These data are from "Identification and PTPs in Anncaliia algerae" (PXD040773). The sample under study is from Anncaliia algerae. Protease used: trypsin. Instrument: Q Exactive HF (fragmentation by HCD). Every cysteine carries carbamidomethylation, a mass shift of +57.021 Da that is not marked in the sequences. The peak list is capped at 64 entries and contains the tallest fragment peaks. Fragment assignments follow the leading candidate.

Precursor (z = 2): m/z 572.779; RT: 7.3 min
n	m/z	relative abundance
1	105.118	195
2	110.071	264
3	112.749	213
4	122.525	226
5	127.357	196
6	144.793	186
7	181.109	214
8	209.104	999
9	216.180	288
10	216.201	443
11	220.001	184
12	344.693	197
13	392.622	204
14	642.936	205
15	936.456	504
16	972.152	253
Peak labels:
imm(H) 110.071
a2 181.109
b2 209.104
y8 936.456
Hits:
  AHFTANQAER 60%